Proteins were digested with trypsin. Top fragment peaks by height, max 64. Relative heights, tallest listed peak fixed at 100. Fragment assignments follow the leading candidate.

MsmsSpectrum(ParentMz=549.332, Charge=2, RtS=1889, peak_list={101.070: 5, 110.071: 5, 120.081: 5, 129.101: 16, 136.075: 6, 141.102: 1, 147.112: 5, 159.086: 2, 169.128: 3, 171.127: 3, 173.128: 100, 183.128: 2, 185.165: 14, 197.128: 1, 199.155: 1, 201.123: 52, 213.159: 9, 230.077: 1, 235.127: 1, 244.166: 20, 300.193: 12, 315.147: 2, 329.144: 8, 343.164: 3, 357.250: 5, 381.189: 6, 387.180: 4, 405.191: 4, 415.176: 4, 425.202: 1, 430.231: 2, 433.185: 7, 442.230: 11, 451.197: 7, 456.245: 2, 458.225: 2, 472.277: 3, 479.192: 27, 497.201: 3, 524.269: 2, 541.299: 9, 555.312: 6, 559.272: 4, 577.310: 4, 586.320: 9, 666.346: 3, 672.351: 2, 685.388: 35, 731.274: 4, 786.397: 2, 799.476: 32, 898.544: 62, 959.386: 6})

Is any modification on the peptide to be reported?
No, nothing to report.

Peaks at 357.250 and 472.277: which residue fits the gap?
Gap 115.027: aspartate (D), residue mass 115.027.

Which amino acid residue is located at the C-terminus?
K, lysine.

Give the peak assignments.
- 173.128: a2
- 201.123: b2
- 685.388: y6
- 244.166: y2
- 129.101: y1-H2O
- 185.165: int(VI-CO)
- 300.193: b3
- 442.230: int(IVND)
- 213.159: int(VI)
- 586.320: y5
- 329.144: int(VND)
- 357.250: y3
- 147.112: y1
- 472.277: y4
- 343.164: int(NDL)
- 230.077: int(ND)

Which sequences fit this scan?
1. TVVIVNDLPK, probability 0.99

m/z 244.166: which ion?
The peak at m/z 244.166 is y2: the last 2 residues (PK), charge 1+.

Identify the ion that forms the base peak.
The m/z 173.128 peak is a2, meaning the first 2 residues (TV), charge 1+, minus CO.

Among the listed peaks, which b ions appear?
b2 and b3.

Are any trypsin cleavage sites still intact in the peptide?
None were missed.